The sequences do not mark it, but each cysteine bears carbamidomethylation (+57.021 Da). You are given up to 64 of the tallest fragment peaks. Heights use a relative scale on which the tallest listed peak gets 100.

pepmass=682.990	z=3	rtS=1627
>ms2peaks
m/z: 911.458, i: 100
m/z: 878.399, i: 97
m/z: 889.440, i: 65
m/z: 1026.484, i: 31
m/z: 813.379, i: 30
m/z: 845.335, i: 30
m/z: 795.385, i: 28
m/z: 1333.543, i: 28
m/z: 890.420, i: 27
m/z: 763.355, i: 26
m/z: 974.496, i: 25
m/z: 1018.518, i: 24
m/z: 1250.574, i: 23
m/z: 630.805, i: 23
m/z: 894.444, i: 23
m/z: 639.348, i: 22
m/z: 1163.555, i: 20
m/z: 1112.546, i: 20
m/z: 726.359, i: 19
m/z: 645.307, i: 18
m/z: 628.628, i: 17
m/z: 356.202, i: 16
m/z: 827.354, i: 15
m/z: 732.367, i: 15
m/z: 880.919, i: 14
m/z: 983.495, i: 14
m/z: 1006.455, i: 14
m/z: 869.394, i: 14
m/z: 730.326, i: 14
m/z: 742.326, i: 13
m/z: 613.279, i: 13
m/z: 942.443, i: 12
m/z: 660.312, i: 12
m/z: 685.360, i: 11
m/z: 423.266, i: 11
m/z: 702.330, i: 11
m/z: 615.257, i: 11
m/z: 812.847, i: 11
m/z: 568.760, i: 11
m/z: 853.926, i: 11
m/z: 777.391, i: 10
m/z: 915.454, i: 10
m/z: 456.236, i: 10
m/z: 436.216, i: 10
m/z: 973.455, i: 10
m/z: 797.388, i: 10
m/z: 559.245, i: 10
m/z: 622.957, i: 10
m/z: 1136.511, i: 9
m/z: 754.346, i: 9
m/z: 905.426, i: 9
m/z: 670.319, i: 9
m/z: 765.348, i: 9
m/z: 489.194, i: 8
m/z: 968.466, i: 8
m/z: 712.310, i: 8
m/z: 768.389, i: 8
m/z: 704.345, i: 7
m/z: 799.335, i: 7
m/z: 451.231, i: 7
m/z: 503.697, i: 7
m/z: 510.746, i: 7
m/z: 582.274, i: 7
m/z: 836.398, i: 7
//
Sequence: YKTEFQSHDPEFDYLK - 0.99
Calculated monoisotopic mass: 2045.9371 Da; Explained intensity: 39%; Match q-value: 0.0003; Measured neutral mass: 2045.948 Da; Order not fixed by the main ion series: T3-E4, F5-Q6, P10-E11, F12-D13, Y14-K16
Fragment annotation:
y3: 423.266
y5: 685.360
y7: 911.458
y7++: 456.236
y8: 1026.484
y9: 1163.555
y9++: 582.274
y10: 1250.574
y12++: 763.355
y14++: 878.399
y15++: 942.443
b6: 797.388
b9: 1136.511
b9++: 568.760
b13++: 812.847
y7-NH3: 894.444
y12-H2O++: 754.346
y14-H2O++: 869.394
int PEFDYL: 765.348

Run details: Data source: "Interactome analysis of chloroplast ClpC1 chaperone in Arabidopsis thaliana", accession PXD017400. Material from Arabidopsis thaliana was analysed. Conditions of this sample: material: rosette leaf, StrepTactin affinity eluate. Enzymatic digestion was performed using trypsin. Acquisition instrument: Q Exactive.